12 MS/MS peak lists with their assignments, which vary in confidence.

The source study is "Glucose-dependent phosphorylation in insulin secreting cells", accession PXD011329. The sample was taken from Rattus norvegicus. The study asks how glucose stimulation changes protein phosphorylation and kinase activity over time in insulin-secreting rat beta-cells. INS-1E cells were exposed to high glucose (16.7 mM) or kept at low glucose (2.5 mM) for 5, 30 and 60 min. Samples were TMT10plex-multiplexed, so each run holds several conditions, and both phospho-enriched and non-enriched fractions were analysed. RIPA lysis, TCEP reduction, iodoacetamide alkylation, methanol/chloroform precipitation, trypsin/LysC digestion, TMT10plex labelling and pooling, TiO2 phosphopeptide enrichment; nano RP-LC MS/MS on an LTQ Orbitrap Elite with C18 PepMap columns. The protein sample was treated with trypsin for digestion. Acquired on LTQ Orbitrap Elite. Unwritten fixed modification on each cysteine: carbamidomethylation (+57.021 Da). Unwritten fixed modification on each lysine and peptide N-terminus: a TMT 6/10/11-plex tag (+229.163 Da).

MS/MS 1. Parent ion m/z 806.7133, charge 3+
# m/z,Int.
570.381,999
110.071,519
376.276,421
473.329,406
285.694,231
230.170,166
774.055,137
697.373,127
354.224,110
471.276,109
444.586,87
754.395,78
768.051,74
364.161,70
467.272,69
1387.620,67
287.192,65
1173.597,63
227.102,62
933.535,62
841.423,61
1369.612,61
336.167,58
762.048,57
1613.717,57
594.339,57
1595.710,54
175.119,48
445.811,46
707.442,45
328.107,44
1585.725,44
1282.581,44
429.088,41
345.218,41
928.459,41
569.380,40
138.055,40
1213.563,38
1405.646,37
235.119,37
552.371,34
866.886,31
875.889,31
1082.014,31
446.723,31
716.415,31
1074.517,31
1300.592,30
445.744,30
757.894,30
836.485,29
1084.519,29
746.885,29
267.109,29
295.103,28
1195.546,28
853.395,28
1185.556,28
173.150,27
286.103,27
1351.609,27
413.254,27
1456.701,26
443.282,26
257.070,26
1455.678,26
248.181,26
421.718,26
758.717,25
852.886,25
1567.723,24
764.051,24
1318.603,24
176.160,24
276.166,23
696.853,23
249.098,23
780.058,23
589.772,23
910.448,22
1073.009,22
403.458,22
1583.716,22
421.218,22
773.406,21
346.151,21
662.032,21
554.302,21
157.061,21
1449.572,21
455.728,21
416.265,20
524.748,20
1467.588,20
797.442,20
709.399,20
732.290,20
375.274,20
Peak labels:
y1 +K	376.276
y2 +P	473.329
y3 +P	570.381
y3(2+)	285.694
y4 +H	707.442
y4(2+)	354.224
y5 +E	836.485
y6 +P	933.535
y6(2+)	467.272
y8(2+) +SS	554.302
b1 +G	287.192
b3 +PS	471.276
b5 +PE	697.373
b6 +G	754.395
b7 +S	841.423
b8 +S	928.459
y3-H2O	552.371
y11-H3PO4(2+)	696.853
b8-H2O	910.448
b10-H3PO4	1084.519
b11-H3PO4	1213.563
b12-H3PO4	1300.592
b13-H3PO4	1387.620
b13-H2O	1467.588
b15-H3PO4	1613.717
b16-H3PO4(2+)	875.889
a3	443.282
p-H3PO4(3+)	774.055
internal PE	227.102
internal HP	235.119
internal EH-H2O	249.098
internal EH	267.109
internal PEH-H2O	346.151
internal PEH	364.161
immonium H	110.071
cleaved tag	230.170
Peptide matches:
1. GPSPEGSSSS[Phospho]ESSPEHPPK [low]
2. GPSPEGSSS[Phospho]SESSPEHPPK [very low]
3. GPSPEGSSSSESS[Phospho]PEHPPK [very low]

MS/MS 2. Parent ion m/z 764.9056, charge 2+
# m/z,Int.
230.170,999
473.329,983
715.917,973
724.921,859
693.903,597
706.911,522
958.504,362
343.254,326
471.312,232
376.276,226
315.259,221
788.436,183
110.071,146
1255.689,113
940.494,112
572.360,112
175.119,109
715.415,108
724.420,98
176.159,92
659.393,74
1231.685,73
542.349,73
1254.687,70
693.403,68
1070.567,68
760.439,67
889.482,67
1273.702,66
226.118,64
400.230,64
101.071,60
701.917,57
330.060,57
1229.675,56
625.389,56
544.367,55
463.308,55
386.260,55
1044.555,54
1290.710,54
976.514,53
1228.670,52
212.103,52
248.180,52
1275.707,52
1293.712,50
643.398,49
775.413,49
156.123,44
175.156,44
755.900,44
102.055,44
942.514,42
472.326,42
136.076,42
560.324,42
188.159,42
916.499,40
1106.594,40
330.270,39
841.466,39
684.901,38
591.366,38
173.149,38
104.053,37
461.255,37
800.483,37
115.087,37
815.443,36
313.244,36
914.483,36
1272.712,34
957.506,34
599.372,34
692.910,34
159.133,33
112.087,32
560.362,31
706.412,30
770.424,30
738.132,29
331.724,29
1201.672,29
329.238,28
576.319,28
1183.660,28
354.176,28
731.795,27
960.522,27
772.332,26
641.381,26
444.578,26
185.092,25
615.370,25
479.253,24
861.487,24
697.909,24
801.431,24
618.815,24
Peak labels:
y1 +K	376.276
y2 +P	473.329
b1 +I	343.254
b2 +Q	471.312
b3 +T	572.360
b4 +S	659.393
b5 +E	788.436
b6 +T	889.482
y3-H3PO4	542.349
y4-H3PO4	643.398
y7-H3PO4	960.522
b4-H2O	641.381
b5-H2O	770.424
b7-H3PO4	958.504
a1	315.259
a3	544.367
a5	760.439
a6	861.487
p-H3PO4(2+)	715.917
p-H2O(2+)	755.900
immonium Q	101.071
immonium E	102.055
cleaved tag	230.170
Peptide matches:
1. IQTSETS[Phospho]PK [high]
Matched intensity: 49%

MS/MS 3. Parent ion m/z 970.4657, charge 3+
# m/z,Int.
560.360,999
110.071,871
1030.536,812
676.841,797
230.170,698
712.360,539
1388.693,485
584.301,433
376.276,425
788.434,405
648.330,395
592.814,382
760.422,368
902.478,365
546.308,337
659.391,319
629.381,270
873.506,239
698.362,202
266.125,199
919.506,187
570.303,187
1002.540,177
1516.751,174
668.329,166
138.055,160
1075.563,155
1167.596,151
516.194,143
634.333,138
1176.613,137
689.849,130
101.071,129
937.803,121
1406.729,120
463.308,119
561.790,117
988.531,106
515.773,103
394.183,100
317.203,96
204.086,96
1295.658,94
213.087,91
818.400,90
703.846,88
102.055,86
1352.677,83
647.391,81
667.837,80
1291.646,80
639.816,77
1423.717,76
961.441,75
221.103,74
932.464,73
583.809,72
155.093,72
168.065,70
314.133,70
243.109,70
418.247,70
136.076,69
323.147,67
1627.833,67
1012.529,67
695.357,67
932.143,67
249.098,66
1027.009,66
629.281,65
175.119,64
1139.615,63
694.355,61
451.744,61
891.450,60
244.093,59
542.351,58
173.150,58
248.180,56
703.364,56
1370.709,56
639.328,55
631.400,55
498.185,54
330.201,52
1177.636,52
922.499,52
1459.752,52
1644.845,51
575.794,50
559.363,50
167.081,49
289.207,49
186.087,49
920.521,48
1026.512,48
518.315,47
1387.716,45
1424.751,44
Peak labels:
y1 +K	376.276
y2 +S	463.308
y3 +P	560.360
b1 +S	317.203
b2 +T	418.247
b3 +Q	546.308
b4 +L	659.391
b5 +E	788.434
b6 +N	902.478
b7 +Q	1030.536
b8 +H	1167.596
b8(2+)	584.301
b9 +Q	1295.658
b9(2+)	648.330
b10 +G	1352.677
b10(2+)	676.841
b11 +A	1423.717
b11(2+)	712.360
b13(2+) +PD	818.400
y3-H2O	542.351
y4-H3PO4	629.381
y5-H3PO4	760.422
y6-H3PO4	873.506
y7-H3PO4	988.531
y8-H3PO4	1075.563
y9-H3PO4	1176.613
y9-NH3(2+)	629.281
y10-H3PO4	1291.646
y11-H3PO4	1388.693
y13-H3PO4	1516.751
b7-H2O	1012.529
b9-H2O(2+)	639.328
b9-NH3(2+)	639.816
b10-H2O(2+)	667.837
b10-NH3(2+)	668.329
b11-NH3(2+)	703.846
b16-NH3(2+)	961.441
a1	289.207
a3	518.315
a4	631.400
a7	1002.540
p-H3PO4(3+)	937.803
internal QG	186.087
internal PD	213.087
internal NQ	243.109
internal EN	244.093
internal QH	266.125
internal PDT	314.133
internal HQG	323.147
internal QHQ	394.183
internal PDTSD	516.194
immonium Q	101.071
immonium E	102.055
immonium H	110.071
cleaved tag	230.170
Peptide matches:
1. STQLENQHQGAPDTSDLMS[Phospho]PSK [very high]
Matched intensity: 76%

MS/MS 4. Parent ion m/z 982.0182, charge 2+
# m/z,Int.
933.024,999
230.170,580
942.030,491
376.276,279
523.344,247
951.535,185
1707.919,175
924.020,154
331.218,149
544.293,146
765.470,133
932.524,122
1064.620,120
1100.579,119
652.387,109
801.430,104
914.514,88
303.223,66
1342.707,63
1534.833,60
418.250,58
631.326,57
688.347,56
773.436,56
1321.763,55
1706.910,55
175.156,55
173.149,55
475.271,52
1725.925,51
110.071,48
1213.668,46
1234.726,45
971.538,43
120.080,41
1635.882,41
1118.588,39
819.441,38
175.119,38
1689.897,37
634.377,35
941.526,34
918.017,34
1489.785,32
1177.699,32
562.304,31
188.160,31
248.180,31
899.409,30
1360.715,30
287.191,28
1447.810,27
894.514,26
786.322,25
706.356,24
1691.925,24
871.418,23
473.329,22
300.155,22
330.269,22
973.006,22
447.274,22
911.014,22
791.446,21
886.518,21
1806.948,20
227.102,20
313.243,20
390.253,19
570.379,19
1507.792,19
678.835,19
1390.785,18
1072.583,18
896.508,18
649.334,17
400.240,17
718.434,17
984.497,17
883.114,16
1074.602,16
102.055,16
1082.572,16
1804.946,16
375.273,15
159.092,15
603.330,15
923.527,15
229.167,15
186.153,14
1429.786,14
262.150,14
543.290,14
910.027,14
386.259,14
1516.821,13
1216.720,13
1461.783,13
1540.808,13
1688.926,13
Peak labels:
y1 +K	376.276
y2 +F	523.344
y3 +E	652.387
y4 +L	765.470
y5 +E	894.514
y6 +G	951.535
y7 +L	1064.620
y8 +L	1177.699
y9 +G	1234.726
b1 +T	331.218
b2 +S	418.250
b3 +G	475.271
b4 +S	562.304
b6 +S[Phospho]G	786.322
b7 +L	899.409
y3-H2O	634.377
y9-H2O	1216.720
y11-H3PO4	1390.785
y12-H3PO4	1447.810
y13-H3PO4	1534.833
b2-H2O	400.240
b4-H2O	544.293
b5-H3PO4	631.326
b6-H3PO4	688.347
b7-H3PO4	801.430
b8-H3PO4	914.514
b9-H3PO4	971.538
b10-H3PO4	1100.579
b11-H3PO4	1213.668
b12-H3PO4	1342.707
b13-H3PO4	1489.785
a1	303.223
a2	390.253
a3	447.274
a7	871.418
p-H3PO4(2+)	933.024
p-H2O(2+)	973.006
internal LGE	300.155
immonium E	102.055
immonium F	120.080
cleaved tag	230.170
Peptide matches:
1. TSGSS[Phospho]GLLGELEFK [low]
2. TSGS[Phospho]SGLLGELEFK [low]

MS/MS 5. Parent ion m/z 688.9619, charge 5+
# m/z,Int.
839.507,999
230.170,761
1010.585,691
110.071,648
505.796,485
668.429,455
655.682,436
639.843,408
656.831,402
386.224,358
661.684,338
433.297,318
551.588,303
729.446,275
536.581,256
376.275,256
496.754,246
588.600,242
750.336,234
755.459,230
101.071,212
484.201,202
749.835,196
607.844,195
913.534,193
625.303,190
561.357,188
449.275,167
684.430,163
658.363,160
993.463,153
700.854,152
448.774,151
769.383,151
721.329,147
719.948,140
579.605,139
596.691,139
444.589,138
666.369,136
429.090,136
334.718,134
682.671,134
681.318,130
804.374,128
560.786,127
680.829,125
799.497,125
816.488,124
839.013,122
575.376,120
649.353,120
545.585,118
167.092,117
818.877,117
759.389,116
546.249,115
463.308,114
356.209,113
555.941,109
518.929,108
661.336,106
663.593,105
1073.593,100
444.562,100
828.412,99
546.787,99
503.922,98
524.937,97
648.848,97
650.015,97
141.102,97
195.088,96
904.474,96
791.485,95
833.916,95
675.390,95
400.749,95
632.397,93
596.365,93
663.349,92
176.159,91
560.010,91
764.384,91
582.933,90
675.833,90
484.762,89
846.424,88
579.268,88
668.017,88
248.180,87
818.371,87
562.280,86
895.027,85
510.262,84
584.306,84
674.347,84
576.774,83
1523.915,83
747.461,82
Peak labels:
y1 +K	376.275
y2 +G	433.297
y3 +Q	561.357
y4 +A	632.397
y5 +P	729.446
y6 +S	816.488
y7 +P	913.534
y8 +P	1010.585
y8(2+)	505.796
y9(2+) +K	684.430
y10(2+) +A	719.948
y11(2+) +A	755.459
y13(2+) +PA	839.507
y13(3+)	560.010
b2 +SS[Phospho]	484.201
b11(2+)	721.329
b12(2+) +G	749.835
b13(2+) +H	818.371
b14(3+) +Q	588.600
y14-NH3(2+)	895.027
b2-H3PO4	386.224
b12-H3PO4(2+)	700.854
b13-H3PO4(2+)	769.383
internal PAAAK	668.429
immonium Q	101.071
immonium H	110.071
cleaved tag	230.170
b12(2+) 13C	750.336
b13(2+) 13C	818.877
Peptide matches:
1. SS[Phospho]PSNRPPDGHGHQPAAAKPPSPAQGK [moderate]
2. S[Phospho]SPSNRPPDGHGHQPAAAKPPSPAQGK [very low]

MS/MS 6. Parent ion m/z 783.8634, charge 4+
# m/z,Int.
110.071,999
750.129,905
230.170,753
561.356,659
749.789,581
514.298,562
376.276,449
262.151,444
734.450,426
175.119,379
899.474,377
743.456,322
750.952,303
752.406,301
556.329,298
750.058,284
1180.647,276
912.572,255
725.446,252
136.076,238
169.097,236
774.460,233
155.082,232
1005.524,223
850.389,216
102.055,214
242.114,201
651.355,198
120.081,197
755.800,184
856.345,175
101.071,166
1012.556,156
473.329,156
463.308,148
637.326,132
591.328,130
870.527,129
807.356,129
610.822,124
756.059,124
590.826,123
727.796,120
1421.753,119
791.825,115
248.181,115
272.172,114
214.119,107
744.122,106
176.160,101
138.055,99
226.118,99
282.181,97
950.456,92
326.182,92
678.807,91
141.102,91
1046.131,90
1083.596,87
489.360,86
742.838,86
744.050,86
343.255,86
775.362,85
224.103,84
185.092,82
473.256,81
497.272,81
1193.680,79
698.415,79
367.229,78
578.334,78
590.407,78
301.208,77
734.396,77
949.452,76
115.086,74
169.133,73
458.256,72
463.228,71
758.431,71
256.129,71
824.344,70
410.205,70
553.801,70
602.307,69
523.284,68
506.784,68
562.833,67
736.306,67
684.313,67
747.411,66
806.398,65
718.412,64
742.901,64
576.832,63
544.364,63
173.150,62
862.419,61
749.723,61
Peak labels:
y1 +R	175.119
y4 +PLE	514.298
y5 +H	651.355
y5(2+)	326.182
y6 +T	752.406
y7 +F	899.474
y8 +L	1012.556
y8(2+)	506.784
y9 +A	1083.596
y10 +P	1180.647
y10(2+)	590.826
y13 +PGS	1421.753
b11(2+)	727.796
b12(2+) +Q	791.825
b13(2+) +E	856.345
y4-NH3	497.272
y6-H2O	734.396
b3-H3PO4	473.256
b6-H3PO4	862.419
b11-H3PO4(2+)	678.807
b12-H3PO4(2+)	742.838
b13-H3PO4(2+)	807.356
internal PGS-H2O	224.103
internal PGS	242.114
internal SPA	256.129
internal PAL	282.181
internal PGSPA	410.205
internal PGSPAL	523.284
immonium Q	101.071
immonium E	102.055
immonium H	110.071
immonium F	120.081
cleaved tag	230.170
y10(2+) 13C	591.328
Peptide matches:
1. SS[Phospho]SM[Oxidation]ELHGEGNQEPGSPALFTHPLER [very low]
2. SSS[Phospho]M[Oxidation]ELHGEGNQEPGSPALFTHPLER [very low]
3. S[Phospho]SSM[Oxidation]ELHGEGNQEPGSPALFTHPLER [very low]

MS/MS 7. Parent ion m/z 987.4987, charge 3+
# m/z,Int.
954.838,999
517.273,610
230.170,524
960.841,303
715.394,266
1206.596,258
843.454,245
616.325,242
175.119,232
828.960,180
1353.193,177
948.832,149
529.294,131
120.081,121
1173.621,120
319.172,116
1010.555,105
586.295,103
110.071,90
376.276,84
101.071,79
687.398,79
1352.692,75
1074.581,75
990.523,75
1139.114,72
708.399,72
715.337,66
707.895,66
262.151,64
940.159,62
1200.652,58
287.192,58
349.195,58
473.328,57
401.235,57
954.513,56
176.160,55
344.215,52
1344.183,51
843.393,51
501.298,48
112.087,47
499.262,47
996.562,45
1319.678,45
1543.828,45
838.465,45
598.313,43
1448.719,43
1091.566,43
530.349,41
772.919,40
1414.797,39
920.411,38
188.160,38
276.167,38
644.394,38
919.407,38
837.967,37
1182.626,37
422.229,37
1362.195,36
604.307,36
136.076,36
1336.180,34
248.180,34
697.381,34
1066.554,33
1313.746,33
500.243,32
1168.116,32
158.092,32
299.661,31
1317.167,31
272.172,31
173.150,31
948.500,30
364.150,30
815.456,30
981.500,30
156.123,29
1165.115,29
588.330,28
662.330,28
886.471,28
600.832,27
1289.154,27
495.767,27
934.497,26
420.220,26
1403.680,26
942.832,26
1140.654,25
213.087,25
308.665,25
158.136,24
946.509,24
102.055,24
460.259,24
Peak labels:
y1 +R	175.119
y2 +S	262.151
y3 +G	319.172
y4 +T	420.220
y5 +P	517.273
b1 +G	287.192
b2 +G	344.215
b3 +G	401.235
b4 +Q	529.294
b5 +S	616.325
b6 +V	715.394
b7 +Q	843.454
b8 +F	990.523
b9 +T	1091.566
b10 +D	1206.596
b11 +I	1319.678
b12 +E	1448.719
b15(2+) +TLK	1010.555
b16(2+) +Q	1074.581
b17(2+) +E	1139.114
y1-NH3	158.092
y5-H2O	499.262
y5-NH3	500.243
y6-H3PO4	586.295
y7-H3PO4	715.337
y8-H3PO4	843.393
y9-H3PO4	1200.652
y9-H3PO4(2+)	600.832
y10-H3PO4	1313.746
y11-H3PO4	1414.797
y11-H3PO4(2+)	707.895
y12-H3PO4	1543.828
y13-H3PO4(2+)	828.960
y14-H3PO4(2+)	886.471
b5-H2O	598.313
b6-H2O	697.381
b18-H3PO4(2+)	1173.621
a4	501.298
a5	588.330
a6	687.398
a7	815.456
p-H3PO4(3+)	954.838
p-H2O(3+)	981.500
internal FTD	364.150
immonium Q	101.071
immonium E	102.055
immonium R-NH3	112.087
immonium F	120.081
cleaved tag	230.170
y11-H3PO4(2+) 13C	708.399
Peptide matches:
1. GGGQSVQFTDIETLKQES[Phospho]PTGSR [very high]
Matched intensity: 71%

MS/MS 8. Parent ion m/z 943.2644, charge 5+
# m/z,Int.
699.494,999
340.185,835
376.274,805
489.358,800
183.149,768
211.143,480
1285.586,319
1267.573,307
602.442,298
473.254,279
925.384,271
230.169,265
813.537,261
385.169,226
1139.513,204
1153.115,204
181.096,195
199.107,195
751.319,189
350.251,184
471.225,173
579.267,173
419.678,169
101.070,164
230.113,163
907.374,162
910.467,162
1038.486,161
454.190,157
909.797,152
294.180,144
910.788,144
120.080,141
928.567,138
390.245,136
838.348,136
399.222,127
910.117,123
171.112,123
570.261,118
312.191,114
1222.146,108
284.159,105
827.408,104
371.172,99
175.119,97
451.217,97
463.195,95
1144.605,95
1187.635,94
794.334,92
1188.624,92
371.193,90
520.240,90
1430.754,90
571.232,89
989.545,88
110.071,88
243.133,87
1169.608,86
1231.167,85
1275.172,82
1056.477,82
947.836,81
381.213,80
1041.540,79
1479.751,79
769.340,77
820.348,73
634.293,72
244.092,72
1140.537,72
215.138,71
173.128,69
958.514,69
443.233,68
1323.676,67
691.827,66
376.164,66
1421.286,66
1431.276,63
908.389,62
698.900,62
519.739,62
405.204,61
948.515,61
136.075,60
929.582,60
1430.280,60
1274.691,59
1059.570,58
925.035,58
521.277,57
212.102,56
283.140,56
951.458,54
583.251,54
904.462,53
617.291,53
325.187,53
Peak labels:
y1 +K	376.274
y2 +L	489.358
y3 +L	602.442
y4 +P	699.494
y4(2+)	350.251
y5 +N	813.537
y6 +D	928.567
y16(2+)	989.545
y19(2+) +PTE	1153.115
b3 +SSS[Phospho]	571.232
y19-NH3(2+)	1144.605
y20-H2O(2+)	1187.635
y25-NH3(2+)	1430.754
b3-H3PO4	473.254
b5-H2O	751.319
b6-H3PO4	838.348
b7-H3PO4	925.384
b9-H3PO4	1139.513
b10-H3PO4	1267.573
internal GPG	212.102
internal PGQ	283.140
internal PTL-H2O	294.180
internal PTL	312.191
internal NPL	325.187
internal PIE	340.185
internal PTLS	399.222
internal MPTL	443.233
internal PIEM	471.225
immonium Q	101.070
cleaved tag	230.169
Peptide matches:
1. SSS[Phospho]PTS[Phospho]SLTQPIEMPTLSSSPTEERPTVGPGQQDNPLLK [very low]
2. SSS[Phospho]PT[Phospho]SSLTQPIEMPTLSSSPTEERPTVGPGQQDNPLLK [very low]
3. SS[Phospho]SPTS[Phospho]SLTQPIEMPTLSSSPTEERPTVGPGQQDNPLLK [very low]
4. SS[Phospho]SPT[Phospho]SSLTQPIEMPTLSSSPTEERPTVGPGQQDNPLLK [very low]

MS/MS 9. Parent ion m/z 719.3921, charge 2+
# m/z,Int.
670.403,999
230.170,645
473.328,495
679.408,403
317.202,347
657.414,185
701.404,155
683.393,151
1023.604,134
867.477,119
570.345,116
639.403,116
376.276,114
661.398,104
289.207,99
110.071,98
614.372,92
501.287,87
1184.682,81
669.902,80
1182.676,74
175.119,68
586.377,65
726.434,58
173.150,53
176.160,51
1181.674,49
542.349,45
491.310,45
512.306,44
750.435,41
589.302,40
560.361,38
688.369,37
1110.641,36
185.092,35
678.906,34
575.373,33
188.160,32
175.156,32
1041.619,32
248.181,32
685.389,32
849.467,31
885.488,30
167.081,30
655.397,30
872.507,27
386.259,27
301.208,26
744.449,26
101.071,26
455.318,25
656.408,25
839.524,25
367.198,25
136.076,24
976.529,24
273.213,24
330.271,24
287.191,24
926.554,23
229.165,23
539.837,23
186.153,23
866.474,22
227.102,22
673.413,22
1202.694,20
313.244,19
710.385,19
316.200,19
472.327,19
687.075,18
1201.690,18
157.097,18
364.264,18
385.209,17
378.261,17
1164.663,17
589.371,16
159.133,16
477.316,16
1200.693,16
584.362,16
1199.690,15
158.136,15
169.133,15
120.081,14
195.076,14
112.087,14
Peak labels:
y1 +K	376.276
y2 +P	473.328
y3 +S	560.361
y4 +P	657.414
b1 +S	317.202
b3 +PS	501.287
b4 +L	614.372
y2-H2O	455.318
y3-H2O	542.349
y4-H2O	639.403
y5-H3PO4	726.434
y6-H3PO4	839.524
y7-H3PO4	926.554
y8-H3PO4	1023.604
y8-H3PO4(2+)	512.306
b5-H3PO4	683.393
b7-H3PO4	867.477
a1	289.207
a2	386.259
a4	586.377
p-H3PO4(2+)	670.403
p-H2O(2+)	710.385
internal PS-CO	157.097
internal PS-H2O	167.081
internal PS	185.092
cleaved tag	230.170
Peptide matches:
1. SPSLS[Phospho]PSPK [high]
2. SPSLSPS[Phospho]PK [very low]
Matched intensity: 61%

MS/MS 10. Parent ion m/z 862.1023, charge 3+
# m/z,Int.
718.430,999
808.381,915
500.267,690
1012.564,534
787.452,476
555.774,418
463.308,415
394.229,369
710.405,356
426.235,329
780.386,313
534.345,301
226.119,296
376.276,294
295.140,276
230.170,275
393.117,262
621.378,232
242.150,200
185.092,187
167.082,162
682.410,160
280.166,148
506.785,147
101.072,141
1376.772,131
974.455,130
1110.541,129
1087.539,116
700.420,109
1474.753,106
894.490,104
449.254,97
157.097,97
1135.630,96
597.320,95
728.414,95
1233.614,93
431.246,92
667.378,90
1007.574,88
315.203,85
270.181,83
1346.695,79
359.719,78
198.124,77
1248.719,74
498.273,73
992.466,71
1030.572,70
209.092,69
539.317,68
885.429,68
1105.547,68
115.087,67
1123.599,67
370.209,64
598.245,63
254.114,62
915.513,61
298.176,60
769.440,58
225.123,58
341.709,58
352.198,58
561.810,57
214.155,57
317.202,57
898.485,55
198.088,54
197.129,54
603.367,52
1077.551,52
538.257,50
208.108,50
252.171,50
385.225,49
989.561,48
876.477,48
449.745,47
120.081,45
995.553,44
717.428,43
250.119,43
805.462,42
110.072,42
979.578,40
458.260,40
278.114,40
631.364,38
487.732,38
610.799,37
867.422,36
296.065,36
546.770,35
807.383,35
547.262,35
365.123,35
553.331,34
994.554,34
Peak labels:
y1 +K	376.276
y2 +S	463.308
y3 +A	534.345
y4 +S	621.378
y5 +P	718.430
y5(2+)	359.719
y6 +S[Phospho]	885.429
y8 +PQ	1110.541
y8(2+)	555.774
b1 +S	317.202
b2 +N	431.246
b3 +S[Phospho]	598.245
b5 +PL	808.381
b7 +PS	992.466
b8 +I	1105.547
b9 +Q	1233.614
b10 +L	1346.695
b11 +Q	1474.753
y4-H2O	603.367
y5-H2O	700.420
y6-H3PO4	787.452
y6-H2O	867.422
y6-H3PO4(2+)	394.229
y7-H3PO4	915.513
y7-H3PO4(2+)	458.260
y8-H3PO4	1012.564
y8-H3PO4(2+)	506.785
y8-H2O(2+)	546.770
y8-NH3(2+)	547.262
y9-H2O(2+)	610.799
b3-H3PO4	500.267
b4-H3PO4	597.320
b5-H3PO4	710.405
b7-H3PO4	894.490
b7-H2O	974.455
b8-H3PO4	1007.574
b8-H2O	1087.539
b9-H3PO4	1135.630
b10-H3PO4	1248.719
b11-H3PO4	1376.772
a5	780.386
a8	1077.551
internal PS-CO	157.097
internal PS-H2O	167.082
internal PS	185.092
internal QP-CO	198.124
internal IQ-CO	214.155
internal QP	226.119
internal IQ	242.150
internal LPS-H2O	280.166
internal QS[Phospho]	296.065
internal LPS	298.176
internal QLQ	370.209
internal PQS[Phospho]	393.117
internal PSIQ	426.235
internal PSIQL	539.317
internal PSIQLQ	667.378
immonium Q	101.072
cleaved tag	230.170
Peptide matches:
1. SNS[Phospho]PLPSIQLQPQS[Phospho]PSASK [very high]
Matched intensity: 81%

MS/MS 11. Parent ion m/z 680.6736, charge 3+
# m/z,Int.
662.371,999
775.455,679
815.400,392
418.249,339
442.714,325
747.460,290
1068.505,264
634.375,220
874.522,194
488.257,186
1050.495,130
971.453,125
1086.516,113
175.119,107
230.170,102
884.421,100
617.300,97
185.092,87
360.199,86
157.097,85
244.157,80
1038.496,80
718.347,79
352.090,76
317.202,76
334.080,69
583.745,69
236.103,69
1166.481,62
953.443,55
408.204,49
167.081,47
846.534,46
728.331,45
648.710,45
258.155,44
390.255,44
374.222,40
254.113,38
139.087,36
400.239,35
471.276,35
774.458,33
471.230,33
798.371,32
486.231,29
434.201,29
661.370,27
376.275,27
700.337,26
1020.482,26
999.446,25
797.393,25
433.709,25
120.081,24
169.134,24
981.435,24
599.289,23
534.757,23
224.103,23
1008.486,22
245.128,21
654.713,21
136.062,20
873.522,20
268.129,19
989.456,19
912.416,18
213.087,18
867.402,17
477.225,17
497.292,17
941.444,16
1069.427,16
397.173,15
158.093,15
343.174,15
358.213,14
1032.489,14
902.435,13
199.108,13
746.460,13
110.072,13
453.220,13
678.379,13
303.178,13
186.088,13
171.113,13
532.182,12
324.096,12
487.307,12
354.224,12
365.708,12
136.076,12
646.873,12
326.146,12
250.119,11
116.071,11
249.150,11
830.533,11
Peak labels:
y1 +R	175.119
y2 +Q	303.178
y3 +G	360.199
y4 +Q	488.257
y5 +E	617.300
y6 +T	718.347
y7 +P	815.400
y7(2+)	408.204
y9 +SS[Phospho]	1069.427
y10 +P	1166.481
y10(2+)	583.745
b1 +S	317.202
b2 +T	418.249
b4 +PF	662.371
b5 +I	775.455
b6 +V	874.522
y1-NH3	158.093
y3-NH3	343.174
y4-NH3	471.230
y5-H2O	599.289
y6-H2O	700.337
y7-H2O	797.393
y7-NH3	798.371
y8-H3PO4	884.421
y8-H3PO4(2+)	442.714
y9-H3PO4	971.453
y9-H3PO4(2+)	486.231
y10-H3PO4	1068.505
y10-H3PO4(2+)	534.757
b2-H2O	400.239
b3-H2O	497.292
a2	390.255
a3	487.307
a4	634.375
a5	747.460
internal PS-CO	157.097
internal PS-H2O	167.081
internal TP-CO	171.113
internal PS	185.092
internal QG	186.088
internal TP	199.108
internal PF	245.128
internal PSS[Phospho]-H2O	334.080
internal PSS[Phospho]	352.090
internal PFI	358.213
immonium F	120.081
cleaved tag	230.170
Peptide matches:
1. STPFIVPSS[Phospho]PTEQGQR [high]
2. STPFIVPS[Phospho]SPTEQGQR [very low]
Matched intensity: 79%

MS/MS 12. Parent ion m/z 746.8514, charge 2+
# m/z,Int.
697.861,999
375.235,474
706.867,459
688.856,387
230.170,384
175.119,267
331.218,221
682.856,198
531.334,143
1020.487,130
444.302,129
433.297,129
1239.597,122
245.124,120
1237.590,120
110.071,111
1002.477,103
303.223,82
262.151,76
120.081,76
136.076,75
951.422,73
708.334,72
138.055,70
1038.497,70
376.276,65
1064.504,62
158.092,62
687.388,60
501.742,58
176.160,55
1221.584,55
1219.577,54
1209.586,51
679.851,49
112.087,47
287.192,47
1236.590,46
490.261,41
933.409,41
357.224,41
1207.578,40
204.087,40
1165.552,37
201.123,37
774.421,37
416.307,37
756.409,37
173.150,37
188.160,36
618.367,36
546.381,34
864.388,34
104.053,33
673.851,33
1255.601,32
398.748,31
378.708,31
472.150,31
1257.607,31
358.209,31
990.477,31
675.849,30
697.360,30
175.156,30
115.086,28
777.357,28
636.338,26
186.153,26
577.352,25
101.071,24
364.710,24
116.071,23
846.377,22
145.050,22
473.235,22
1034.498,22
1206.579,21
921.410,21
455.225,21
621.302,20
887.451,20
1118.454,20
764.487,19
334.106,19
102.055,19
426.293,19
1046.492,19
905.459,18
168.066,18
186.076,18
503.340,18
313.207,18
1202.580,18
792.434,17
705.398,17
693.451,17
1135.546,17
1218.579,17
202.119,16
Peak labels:
y1 +R	175.119
y2 +S	262.151
y3 +L	375.235
y4 +D	490.261
y5 +M	621.302
y6 +S	708.334
b1 +T	331.218
b2 +L	444.302
b3 +S	531.334
b4 +S	618.367
b8	1118.454
y1-NH3	158.092
y2-NH3	245.124
y3-H2O	357.224
y3-NH3	358.209
y4-NH3	473.235
y7-H3PO4	777.357
y8-H3PO4	864.388
y9-H3PO4	951.422
y10-H3PO4	1064.504
b2-H2O	426.293
b5-H3PO4	687.388
b6-H3PO4	774.421
b7-H3PO4	905.459
b8-H3PO4	1020.487
a1	303.223
a2	416.307
a3	503.340
p-H3PO4(2+)	697.861
internal LS	201.123
internal SMD	334.106
immonium M	104.053
immonium R-NH3	112.087
cleaved tag	230.170
Peptide matches:
1. TLSSS[Phospho]SMDLSR [high]
2. TLSSSS[Phospho]MDLSR [very low]
Matched intensity: 52%